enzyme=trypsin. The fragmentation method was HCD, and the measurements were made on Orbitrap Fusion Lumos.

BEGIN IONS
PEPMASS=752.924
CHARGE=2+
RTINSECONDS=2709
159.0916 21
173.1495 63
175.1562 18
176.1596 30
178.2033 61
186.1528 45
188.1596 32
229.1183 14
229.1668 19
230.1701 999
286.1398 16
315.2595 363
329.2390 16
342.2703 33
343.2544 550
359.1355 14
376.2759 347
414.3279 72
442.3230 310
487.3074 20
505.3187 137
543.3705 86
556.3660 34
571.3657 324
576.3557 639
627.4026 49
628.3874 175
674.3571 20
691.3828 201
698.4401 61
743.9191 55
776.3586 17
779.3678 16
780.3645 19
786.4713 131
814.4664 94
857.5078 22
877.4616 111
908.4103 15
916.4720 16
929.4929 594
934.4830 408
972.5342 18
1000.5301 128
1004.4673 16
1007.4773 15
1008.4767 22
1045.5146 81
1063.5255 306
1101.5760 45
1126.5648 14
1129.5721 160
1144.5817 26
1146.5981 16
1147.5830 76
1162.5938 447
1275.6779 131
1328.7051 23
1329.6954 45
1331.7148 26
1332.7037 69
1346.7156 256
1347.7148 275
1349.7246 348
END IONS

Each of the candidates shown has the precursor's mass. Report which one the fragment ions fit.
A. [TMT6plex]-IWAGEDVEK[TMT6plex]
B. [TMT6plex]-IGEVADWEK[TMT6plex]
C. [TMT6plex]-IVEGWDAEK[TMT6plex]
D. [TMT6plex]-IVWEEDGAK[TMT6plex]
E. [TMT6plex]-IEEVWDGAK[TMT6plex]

C.

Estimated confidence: 0.99
Interpreted peaks: 376.2759 -> y1, 505.3187 -> y2, 576.3557 -> y3, 691.3828 -> y4, 877.4616 -> y5, 934.4830 -> y6, 1063.5255 -> y7, 1162.5938 -> y8, 343.2544 -> b1, 442.3230 -> b2, 571.3657 -> b3, 628.3874 -> b4, 814.4664 -> b5, 929.4929 -> b6, 1000.5301 -> b7, 1129.5721 -> b8, 487.3074 -> y2-H2O, 674.3571 -> y4-NH3, 916.4720 -> y6-H2O, 1045.5146 -> y7-H2O, 1144.5817 -> y8-H2O, 315.2595 -> a1, 414.3279 -> a2, 543.3705 -> a3, 786.4713 -> a5, 972.5342 -> a7, 1101.5760 -> a8, 743.9191 -> p-H2O(2+), 229.1183 -> int. VE, 286.1398 -> int. VEG, 359.1355 -> int. GWD, 159.0916 -> imm. W, 230.1701 -> cleaved tag